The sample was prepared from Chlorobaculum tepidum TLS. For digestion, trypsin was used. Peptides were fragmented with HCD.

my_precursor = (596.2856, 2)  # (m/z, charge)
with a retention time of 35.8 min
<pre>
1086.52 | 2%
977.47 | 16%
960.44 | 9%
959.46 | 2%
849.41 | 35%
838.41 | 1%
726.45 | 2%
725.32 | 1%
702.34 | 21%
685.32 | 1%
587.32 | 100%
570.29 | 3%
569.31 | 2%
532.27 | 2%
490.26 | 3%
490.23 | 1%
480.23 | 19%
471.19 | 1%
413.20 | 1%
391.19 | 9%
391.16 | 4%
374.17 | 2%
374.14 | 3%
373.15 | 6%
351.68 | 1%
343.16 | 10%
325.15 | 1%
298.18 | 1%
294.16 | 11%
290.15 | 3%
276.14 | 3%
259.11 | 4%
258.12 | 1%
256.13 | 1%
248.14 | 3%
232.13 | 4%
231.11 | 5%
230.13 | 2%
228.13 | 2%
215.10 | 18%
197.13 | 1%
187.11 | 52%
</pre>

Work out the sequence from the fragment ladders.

Charge 2+ and m/z 596.2856 put the neutral mass of the precursor at 1190.557 Da.

From a start of water plus a proton (19.018), the y ions read from the C-terminal end:
y2 290.15: +271.13 = a mass that would fit D + R
y3 391.19: +101.04 = T
y4 490.26: +99.07 = V
y5 587.32: +97.06 = P
y6 702.34: +115.02 = D
y7 849.41: +147.07 = F
y8 977.47: +128.06 = Q
Remaining mass between the last y ion and MH+: 214.09 = a mass that would fit D + V

b series | from N-terminus | start H+ (1.007):
b2 215.10: +214.09 = a mass that would fit D + V
b3 343.16: +128.06 = Q
b4 490.23: +147.07 = F

Combined: {214.09}QFDPVT{271.13}. These steps give only the mass of each gap.

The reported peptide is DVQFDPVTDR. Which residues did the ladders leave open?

DV weighs 214.095, for the gap of 214.09.
DR weighs 271.128, for the gap of 271.13.
Calculated mass 1190.557 Da; observed 1190.557 Da.

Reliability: 99%
Fragment matches: 290.15 = y2, 391.19 = y3, 490.26 = y4, 587.32 = y5, 294.16 = y5++, 702.34 = y6, 351.68 = y6++, 849.41 = y7, 977.47 = y8, 215.10 = b2, 343.16 = b3, 490.23 = b4, 374.17 = y3-NH3, 569.31 = y5-H2O, 570.29 = y5-NH3, 685.32 = y6-NH3, 959.46 = y8-H2O, 960.44 = y8-NH3, 480.23 = y8-H2O++, 325.15 = b3-H2O, 187.11 = a2, 197.13 = internal-PV, 228.13 = internal-VQ, 248.14 = internal-QF-CO, 276.14 = internal-QF, 298.18 = internal-PVT, 391.16 = internal-QFD, 413.20 = internal-DPVT